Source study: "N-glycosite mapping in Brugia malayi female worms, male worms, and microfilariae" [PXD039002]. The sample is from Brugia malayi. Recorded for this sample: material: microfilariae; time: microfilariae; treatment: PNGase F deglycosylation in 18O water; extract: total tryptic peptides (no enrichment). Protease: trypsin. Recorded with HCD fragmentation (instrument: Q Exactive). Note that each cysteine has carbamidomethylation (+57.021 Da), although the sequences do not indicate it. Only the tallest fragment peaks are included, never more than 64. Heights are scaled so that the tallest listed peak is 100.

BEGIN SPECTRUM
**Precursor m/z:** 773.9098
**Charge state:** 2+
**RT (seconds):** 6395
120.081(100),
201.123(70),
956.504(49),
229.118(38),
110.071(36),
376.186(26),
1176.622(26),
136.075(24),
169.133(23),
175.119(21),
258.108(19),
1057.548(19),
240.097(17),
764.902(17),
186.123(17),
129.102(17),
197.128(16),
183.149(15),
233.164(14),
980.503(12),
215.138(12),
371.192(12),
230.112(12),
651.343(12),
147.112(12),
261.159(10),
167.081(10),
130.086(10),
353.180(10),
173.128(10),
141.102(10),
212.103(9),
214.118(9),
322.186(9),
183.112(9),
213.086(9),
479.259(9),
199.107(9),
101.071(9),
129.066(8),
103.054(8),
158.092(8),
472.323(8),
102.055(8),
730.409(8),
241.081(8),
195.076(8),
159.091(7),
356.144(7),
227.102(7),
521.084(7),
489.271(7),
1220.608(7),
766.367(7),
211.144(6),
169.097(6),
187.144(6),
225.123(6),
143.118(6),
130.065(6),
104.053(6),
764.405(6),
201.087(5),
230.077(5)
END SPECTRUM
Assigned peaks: y1 +R (175.119), y2 +F (322.186), y5 +LSE (651.343), y6 +D (766.367), y8 +TL (980.503), y10 +PV (1176.622), b2 +QE (258.108), b3 +L (371.192), y1-17 (158.092), b2-18 (240.097), b2-17 (241.081), b3-18 (353.180), a1 (101.071), a2 (230.112), precursor-18^2+ (764.902), imm E (102.055), imm F (120.081)
Match: QELPVTLDLSEFR [99%]
Monoisotopic mass: 1545.8039 Da; Precursor mass error: +0.8 ppm; Explained intensity: 33%; Bond coverage: 7 of 12; Protein: Bm4020 (Bm4020, A0A0J9XNN4); Protein positions: 128-140; Organism: Brugia malayi; Observed mass: 1545.805 Da; Order taken from the database: Q1-E2, P4-V5, T6-L7, L9-E11